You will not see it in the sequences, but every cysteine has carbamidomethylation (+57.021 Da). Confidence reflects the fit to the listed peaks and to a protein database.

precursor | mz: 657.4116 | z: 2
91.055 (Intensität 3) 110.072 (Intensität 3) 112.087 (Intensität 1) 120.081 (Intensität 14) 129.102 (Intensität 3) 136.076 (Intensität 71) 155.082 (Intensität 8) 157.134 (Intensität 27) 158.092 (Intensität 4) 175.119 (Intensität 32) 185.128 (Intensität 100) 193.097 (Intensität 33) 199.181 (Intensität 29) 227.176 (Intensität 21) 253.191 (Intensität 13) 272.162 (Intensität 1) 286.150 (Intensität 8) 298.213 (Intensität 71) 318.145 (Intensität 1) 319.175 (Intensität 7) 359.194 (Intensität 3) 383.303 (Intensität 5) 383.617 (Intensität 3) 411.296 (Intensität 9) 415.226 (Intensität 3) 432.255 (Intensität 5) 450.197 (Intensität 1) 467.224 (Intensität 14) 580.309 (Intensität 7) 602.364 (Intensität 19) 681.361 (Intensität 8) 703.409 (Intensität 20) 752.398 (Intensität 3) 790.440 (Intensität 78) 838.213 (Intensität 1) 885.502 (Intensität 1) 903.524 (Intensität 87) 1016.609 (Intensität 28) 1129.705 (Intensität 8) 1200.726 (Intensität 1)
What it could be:
- IALILSTGLIGSR - 99%
Theoretical neutral mass: 1312.8078 Da
Precursor mass error: +0.6 ppm
Explained intensity: 73%
Observed mass: 1312.809 Da
Peak assignments: immonium R-NH3 (112.087), a2 (157.134), y1-NH3 (158.092), y1 (175.119), b2 (185.128), internal-LI-CO (199.181), internal-LI (227.176), internal-TGL (272.162), b3 (298.213), y3 (319.175), internal-LSTG (359.194), a4 (383.303), b4 (411.296), y4-NH3 (415.226), y4 (432.255), y6 (602.364), y7 (703.409), y8 (790.440), y9 (903.524), y10 (1016.609), y12 (1200.726)

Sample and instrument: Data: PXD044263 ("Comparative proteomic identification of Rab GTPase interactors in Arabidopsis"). The biological source of the sample is Arabidopsis thaliana. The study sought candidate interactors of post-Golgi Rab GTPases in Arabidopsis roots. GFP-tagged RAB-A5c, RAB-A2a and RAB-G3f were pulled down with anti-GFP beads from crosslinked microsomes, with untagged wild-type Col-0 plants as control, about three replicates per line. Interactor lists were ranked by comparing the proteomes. Conditions of this sample: strain: Col-0; material: roots; treatment: naphthyl acetic acid; dose: 5 µM; time: 3 days after treatment (17 days growth); medium: 0.3x Murashige and Skoog, 1% sucrose, liquid; extract: anti-GFP co-immunoprecipitation of crosslinked microsomes. Proteins were cut into peptides with trypsin. Instrument for these spectra: Q Exactive.